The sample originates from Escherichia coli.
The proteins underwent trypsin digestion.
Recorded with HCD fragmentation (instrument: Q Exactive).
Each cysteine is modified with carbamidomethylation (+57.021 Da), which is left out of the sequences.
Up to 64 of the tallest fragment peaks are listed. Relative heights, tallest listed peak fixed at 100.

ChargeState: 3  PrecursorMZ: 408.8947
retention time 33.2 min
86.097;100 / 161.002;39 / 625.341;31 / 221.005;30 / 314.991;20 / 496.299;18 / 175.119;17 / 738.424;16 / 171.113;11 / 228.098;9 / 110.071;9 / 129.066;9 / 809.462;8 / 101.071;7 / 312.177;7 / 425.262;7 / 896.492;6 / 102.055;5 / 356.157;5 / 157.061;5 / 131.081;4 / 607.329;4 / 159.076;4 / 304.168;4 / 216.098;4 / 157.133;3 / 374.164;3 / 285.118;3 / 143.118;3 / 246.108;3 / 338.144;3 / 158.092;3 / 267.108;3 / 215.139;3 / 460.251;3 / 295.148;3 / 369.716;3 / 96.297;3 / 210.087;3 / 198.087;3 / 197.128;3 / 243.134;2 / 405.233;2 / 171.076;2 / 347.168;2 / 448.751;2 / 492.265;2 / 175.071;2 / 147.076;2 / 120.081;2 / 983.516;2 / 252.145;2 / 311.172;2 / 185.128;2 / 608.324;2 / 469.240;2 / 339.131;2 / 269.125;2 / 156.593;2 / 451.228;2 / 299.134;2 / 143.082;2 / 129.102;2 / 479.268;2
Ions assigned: 175.119 [y1+ +R], 312.177 [y2+ +H], 156.593 [y2++], 425.262 [y3+ +L], 496.299 [y4+ +A], 625.341 [y5+ +E], 738.424 [y6+ +I], 369.716 [y6++], 809.462 [y7+ +A], 405.233 [y7++], 896.492 [y8+ +S], 448.751 [y8++], 983.516 [y9+ +S], 492.265 [y9++], 171.113 [b2+ +IG], 158.092 [y1-NH3+], 295.148 [y2-NH3+], 479.268 [y4-NH3+], 607.329 [y5-H2O+], 304.168 [y5-H2O++], 311.172 [b4-H2O+], 469.240 [b6-H2O+], 143.118 [a2+], 101.071 [int(GA-CO)], 129.066 [int(GA)], 131.081 [int(AS-CO)], 147.076 [int(SS-CO)], 157.061 [int(SS-H2O)], 157.133 [int(AI-CO)], 159.076 [int(AS)], 175.071 [int(SS)], 185.128 [int(AI)], 198.087 [int(GAS-H2O)], 215.139 [int(IE-CO)], 216.098 [int(GAS)], 228.098 [int(ASS-H2O)], 243.134 [int(IE)], 246.108 [int(ASS)], 451.228 [int(EALH)], 86.097 [imm(L/I)], 102.055 [imm(E)], 110.071 [imm(H)]
Proposed sequence: IGASSAIEALHR
Estimated probability: 0.99
Other possibilities: none in contention
Elemental formula: C52H89N17O17
Theoretical neutral mass: 1223.6622 Da
Mass error: +0.0 ppm
Matched intensity: 71%
Bond coverage: 10 of 11
From protein: Putative glutamate--cysteine ligase 2 (ybdK, Q8XBX1)